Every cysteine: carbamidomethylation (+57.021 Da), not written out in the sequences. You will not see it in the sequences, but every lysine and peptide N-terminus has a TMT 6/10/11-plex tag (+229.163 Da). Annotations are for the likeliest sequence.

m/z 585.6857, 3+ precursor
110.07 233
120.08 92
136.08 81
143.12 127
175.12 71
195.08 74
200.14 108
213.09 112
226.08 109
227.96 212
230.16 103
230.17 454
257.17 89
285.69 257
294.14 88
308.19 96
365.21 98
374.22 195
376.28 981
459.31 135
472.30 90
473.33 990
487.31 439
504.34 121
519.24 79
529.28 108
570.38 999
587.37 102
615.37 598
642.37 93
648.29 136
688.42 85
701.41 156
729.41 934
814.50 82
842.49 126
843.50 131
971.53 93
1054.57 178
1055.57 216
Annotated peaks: 570.38 is y3, 473.33 is y2, 376.28 is y1, 729.41 is b5, 615.37 is b4, 230.17 is tag ion, 487.31 is b3, 285.69 is y3^2+, 1055.57 is b8-H2O isotope, 374.22 is b2, 1054.57 is b8-H2O, 701.41 is a5, 459.31 is a3, 843.50 is b6 isotope, 842.49 is b6, 587.37 is a4, 971.53 is b7, 814.50 is a6
Best match: GSIQNIETIPPK
Match confidence: firm
Other contenders: none close
PTMs: only the fixed ones
Formula: C73[13C]8H137N17[15N]2O23
Monoisotopic mass: 1754.0344 Da
Mass error: +0.5 ppm
Share of listed intensity explained: 75%
Bonds covered: 9 of 11
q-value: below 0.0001
Observed mass: 1754.035 Da

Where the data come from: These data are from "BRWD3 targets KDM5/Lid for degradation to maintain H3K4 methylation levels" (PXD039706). In terms of species, the sample is from Drosophila melanogaster. The sample: material: embryos; time: 18-24 h after egg laying; extract: anti-HA immunoprecipitation; mixed conditions: BRWD3-HA IP and Oregon-R control IP, 3 replicates each. Proteins were digested with trypsin. The measurements used Orbitrap Fusion as the mass spectrometer and HCD for fragmentation.